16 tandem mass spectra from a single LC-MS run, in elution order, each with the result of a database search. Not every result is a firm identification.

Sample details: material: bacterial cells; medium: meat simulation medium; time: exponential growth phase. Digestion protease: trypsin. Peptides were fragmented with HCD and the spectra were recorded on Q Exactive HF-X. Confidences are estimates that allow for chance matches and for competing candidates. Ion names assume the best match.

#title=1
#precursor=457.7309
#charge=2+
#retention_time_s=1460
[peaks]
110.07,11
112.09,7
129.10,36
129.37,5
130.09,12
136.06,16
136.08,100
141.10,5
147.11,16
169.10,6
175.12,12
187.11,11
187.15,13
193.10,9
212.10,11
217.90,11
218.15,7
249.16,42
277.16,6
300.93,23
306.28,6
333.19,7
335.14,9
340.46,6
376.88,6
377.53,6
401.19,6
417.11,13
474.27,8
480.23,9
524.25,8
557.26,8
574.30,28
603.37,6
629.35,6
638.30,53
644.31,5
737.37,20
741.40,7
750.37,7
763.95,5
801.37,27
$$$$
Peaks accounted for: -
Sequences that fit: unidentified

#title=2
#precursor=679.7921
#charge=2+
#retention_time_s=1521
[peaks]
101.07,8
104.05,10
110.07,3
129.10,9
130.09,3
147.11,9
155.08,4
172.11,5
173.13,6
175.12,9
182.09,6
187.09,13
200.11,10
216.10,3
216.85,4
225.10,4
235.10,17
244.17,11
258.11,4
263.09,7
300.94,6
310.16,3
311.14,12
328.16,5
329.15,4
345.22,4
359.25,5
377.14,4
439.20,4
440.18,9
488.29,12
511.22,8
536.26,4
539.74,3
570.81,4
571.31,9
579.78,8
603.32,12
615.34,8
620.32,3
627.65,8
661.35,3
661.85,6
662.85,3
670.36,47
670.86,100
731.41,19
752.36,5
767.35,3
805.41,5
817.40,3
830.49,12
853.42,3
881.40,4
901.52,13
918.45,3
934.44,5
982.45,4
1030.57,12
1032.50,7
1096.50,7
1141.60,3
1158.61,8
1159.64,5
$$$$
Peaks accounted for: -
Sequences that fit: no reliable match

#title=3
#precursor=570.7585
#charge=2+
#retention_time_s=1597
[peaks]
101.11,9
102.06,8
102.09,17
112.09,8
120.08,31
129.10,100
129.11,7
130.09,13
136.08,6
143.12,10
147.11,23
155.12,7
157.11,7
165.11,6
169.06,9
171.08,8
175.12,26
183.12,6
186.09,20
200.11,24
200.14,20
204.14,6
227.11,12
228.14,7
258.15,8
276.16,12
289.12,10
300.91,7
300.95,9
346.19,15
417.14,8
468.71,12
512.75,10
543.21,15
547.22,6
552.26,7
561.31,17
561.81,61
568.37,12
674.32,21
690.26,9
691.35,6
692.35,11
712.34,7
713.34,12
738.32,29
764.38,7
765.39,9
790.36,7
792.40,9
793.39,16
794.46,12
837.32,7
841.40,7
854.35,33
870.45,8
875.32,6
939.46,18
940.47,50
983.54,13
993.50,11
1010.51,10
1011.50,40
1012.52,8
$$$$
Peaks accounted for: -
Sequences that fit: unidentified

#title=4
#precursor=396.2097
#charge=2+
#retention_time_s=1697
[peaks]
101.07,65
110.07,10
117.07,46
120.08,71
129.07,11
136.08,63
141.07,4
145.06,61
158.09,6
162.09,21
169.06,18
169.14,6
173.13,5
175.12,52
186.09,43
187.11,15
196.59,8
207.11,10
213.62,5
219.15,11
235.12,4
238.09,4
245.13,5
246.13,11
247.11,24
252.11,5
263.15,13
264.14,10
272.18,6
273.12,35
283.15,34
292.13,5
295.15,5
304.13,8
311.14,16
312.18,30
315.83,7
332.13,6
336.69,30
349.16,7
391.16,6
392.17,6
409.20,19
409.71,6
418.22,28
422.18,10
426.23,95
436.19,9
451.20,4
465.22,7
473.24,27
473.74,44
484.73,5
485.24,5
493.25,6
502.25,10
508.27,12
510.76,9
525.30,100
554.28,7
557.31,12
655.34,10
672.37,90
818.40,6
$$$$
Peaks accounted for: -
Sequences that fit: unidentified

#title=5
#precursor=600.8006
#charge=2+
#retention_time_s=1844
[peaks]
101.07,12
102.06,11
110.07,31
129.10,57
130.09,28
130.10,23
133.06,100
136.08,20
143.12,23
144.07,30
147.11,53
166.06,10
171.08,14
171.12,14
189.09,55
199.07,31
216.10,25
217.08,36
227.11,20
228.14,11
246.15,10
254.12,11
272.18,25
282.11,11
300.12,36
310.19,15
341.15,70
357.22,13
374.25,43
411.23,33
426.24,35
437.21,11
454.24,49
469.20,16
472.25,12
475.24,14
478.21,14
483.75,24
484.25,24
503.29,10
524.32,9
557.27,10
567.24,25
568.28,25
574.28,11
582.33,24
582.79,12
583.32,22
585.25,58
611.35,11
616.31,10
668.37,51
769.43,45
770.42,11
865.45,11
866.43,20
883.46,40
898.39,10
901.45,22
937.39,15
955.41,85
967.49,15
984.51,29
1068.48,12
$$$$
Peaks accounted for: 129.10 y1-H2O, 189.09 a2, 147.11 y1, 668.37 y6, 769.43 y7, 883.46 y8, 300.12 b3-H2O, 217.08 b2, 411.23 y3, 199.07 b2-H2O, 984.51 y9, 130.09 y1-NH3, 483.75 y9-H2O²⁺, 484.25 y9-NH3²⁺, 866.43 y8-NH3, 136.08 immonium Y, 967.49 y9-NH3, 865.45 y8-H2O, 611.35 y5, 524.32 y4
Sequences that fit: {"DTTNTGSITYK": "99%"}
PTMs: none
Precursor mass error: +16.4 ppm
Backbone bonds with an ion: 8 of 10
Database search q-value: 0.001
Protein: Polysaccharide deacetylase family protein (RAK27_15735, A0AAW9JU72)

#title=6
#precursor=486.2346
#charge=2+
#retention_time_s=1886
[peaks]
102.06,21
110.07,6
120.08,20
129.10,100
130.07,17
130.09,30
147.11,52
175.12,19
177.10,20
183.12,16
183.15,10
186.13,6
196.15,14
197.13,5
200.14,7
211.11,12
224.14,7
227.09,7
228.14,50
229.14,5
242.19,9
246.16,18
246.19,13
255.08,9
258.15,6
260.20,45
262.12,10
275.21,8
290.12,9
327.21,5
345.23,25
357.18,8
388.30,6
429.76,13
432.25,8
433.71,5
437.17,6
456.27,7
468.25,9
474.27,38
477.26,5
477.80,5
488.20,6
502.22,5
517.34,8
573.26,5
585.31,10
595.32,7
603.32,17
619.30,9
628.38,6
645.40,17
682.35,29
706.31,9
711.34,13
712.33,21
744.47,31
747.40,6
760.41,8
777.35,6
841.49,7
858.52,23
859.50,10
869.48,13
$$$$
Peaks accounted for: -
Sequences that fit: no peptide assigned

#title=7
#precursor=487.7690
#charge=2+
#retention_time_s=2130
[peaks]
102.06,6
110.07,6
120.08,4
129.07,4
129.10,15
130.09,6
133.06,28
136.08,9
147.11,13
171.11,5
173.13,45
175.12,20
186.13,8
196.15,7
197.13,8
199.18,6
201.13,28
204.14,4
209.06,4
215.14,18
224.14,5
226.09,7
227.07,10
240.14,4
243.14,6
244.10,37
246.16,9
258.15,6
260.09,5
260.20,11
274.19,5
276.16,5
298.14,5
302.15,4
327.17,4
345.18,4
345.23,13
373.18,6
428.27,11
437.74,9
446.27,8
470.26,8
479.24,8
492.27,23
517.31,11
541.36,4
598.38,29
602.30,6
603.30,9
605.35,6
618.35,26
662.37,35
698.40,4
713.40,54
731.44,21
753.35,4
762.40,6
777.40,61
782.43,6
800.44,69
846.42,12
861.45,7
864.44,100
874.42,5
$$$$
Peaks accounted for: 244.10 b2, 618.35 y6, 731.44 y7, 129.10 y1-H2O, 147.11 y1, 260.20 y2, 517.31 y5, 227.07 b2-NH3, 446.27 y4, 226.09 b2-H2O, 130.09 y1-NH3, 102.06 immonium E
Sequences that fit: {"DQLTAGELK": "98%"}
PTMs: none
Precursor mass error: +15.8 ppm
Backbone bonds with an ion: 6 of 8
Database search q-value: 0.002
Protein: Serine hydrolase domain-containing protein (RAK27_01335, A0AAW9K1T9)

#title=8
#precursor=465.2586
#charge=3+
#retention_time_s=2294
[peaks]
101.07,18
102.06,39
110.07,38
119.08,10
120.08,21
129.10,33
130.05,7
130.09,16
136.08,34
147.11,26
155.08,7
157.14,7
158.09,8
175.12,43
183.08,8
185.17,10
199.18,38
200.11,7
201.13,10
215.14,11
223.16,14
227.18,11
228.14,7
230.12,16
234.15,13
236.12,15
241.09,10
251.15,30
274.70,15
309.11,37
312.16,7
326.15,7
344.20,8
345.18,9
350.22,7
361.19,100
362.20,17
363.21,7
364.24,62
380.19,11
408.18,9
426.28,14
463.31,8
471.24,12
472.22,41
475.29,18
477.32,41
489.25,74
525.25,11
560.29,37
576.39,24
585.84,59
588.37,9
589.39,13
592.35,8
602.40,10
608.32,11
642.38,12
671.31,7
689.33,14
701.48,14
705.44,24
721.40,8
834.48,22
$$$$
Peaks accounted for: -
Sequences that fit: no peptide assigned

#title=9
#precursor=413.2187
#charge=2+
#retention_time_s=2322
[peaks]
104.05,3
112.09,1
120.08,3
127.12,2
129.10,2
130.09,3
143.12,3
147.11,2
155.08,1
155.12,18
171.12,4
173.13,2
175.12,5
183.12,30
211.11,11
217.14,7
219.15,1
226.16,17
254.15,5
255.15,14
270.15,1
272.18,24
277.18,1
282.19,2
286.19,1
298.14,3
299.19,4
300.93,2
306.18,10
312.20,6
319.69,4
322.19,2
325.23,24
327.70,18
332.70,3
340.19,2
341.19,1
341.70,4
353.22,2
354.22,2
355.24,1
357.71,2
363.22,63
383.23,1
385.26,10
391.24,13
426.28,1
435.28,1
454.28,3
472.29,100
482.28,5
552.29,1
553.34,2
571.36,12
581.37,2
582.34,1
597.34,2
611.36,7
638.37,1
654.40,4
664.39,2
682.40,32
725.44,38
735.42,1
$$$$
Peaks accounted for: -
Sequences that fit: unidentified

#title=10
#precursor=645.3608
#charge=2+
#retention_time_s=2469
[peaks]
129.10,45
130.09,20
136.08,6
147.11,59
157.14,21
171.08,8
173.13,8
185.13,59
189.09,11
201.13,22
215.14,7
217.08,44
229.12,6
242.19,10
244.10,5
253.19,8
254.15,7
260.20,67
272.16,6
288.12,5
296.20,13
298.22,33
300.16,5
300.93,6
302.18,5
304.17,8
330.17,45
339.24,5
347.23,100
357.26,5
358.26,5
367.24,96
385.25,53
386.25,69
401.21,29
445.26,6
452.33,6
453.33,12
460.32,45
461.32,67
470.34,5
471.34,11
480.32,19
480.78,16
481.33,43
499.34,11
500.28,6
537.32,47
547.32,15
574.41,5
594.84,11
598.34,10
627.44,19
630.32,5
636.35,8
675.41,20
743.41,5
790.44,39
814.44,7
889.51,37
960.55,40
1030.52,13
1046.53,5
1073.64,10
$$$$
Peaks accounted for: -
Sequences that fit: no peptide assigned

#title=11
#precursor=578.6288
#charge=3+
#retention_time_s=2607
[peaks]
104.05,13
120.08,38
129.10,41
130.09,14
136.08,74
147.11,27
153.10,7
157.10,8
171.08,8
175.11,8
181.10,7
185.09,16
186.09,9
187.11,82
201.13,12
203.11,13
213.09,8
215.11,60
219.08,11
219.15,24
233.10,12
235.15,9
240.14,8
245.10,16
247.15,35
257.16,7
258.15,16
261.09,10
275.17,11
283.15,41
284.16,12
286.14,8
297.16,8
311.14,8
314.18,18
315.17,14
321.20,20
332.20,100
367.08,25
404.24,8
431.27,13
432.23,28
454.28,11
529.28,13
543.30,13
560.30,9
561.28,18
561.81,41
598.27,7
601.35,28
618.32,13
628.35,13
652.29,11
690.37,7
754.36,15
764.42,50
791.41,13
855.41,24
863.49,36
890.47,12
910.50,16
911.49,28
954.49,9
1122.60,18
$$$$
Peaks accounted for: -
Sequences that fit: no reliable match

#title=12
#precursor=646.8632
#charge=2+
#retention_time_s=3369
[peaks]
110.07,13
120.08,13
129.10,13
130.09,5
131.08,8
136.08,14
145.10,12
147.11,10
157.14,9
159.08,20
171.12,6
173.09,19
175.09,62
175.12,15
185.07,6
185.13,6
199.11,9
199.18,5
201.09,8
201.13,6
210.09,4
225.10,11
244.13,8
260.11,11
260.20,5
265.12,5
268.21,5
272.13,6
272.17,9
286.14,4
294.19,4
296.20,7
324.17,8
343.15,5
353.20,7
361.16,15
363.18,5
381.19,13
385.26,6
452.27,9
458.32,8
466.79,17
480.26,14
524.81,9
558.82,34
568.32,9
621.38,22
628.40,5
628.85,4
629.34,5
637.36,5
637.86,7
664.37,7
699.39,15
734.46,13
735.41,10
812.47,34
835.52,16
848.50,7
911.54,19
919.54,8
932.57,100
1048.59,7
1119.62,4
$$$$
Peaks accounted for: -
Sequences that fit: not identified

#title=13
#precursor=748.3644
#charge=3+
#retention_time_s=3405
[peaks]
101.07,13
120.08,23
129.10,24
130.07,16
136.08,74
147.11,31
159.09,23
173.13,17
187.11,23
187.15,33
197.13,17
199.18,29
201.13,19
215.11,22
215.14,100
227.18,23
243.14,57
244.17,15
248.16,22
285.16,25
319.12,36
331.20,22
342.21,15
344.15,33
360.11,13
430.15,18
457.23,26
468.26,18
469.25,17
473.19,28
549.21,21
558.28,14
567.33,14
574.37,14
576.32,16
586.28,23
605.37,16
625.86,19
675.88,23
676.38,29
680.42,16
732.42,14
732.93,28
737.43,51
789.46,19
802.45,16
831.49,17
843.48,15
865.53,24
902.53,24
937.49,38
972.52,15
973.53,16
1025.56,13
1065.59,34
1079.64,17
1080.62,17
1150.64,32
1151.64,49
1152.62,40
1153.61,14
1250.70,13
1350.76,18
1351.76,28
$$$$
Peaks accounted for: -
Sequences that fit: unassigned

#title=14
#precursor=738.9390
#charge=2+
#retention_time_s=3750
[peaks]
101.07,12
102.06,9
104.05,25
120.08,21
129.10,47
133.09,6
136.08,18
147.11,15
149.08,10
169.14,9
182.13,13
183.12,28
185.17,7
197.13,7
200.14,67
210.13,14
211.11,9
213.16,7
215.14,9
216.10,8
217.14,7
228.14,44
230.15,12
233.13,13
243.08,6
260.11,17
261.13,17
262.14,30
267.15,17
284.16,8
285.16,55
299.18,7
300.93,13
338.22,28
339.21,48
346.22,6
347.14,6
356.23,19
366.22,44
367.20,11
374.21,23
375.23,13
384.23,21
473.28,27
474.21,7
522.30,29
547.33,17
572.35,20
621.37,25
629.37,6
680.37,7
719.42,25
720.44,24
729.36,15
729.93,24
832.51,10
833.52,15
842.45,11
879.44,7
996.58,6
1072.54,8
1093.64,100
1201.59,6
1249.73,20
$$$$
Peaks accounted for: -
Sequences that fit: none found

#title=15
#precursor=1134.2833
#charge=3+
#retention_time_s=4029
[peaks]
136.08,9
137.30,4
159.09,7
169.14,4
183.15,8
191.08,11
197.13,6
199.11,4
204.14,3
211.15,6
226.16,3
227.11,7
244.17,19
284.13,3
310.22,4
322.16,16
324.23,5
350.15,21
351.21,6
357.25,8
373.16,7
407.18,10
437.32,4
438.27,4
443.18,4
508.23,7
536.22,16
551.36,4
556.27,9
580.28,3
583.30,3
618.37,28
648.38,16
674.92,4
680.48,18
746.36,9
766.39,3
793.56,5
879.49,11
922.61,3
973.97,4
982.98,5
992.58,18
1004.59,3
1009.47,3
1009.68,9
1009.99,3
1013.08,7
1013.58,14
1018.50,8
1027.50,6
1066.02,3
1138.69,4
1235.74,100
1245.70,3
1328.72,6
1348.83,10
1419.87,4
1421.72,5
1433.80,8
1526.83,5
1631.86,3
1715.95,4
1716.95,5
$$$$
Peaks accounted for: -
Sequences that fit: no reliable match

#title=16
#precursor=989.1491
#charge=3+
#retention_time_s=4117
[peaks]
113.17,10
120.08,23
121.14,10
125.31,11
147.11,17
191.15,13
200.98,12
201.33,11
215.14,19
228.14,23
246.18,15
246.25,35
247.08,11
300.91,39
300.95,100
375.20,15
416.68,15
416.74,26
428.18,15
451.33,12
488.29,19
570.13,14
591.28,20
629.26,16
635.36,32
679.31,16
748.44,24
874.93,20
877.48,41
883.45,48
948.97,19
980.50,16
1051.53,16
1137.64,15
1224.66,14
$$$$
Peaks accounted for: 883.45 y15²⁺, 877.48 y7, 635.36 y5, 748.44 y6, 120.08 immonium F, 228.14 b2, 591.28 b5, 874.93 y15-NH3²⁺, 948.97 y16²⁺, 488.29 y4, 147.11 y1, 629.26 PTNDNS internal, 1137.64 y9, 375.20 b3, 428.18 PTND internal, 246.18 y2, 1224.66 y10
Sequences that fit: {"INFSEISDYMPTNDNSFIEIFNQVK": "99%"}
PTMs: none
Precursor mass error: +13.6 ppm
Backbone bonds with an ion: 13 of 24
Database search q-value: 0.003
Protein: Helix-turn-helix transcriptional regulator (RAK27_03760, A0AAW9JW89)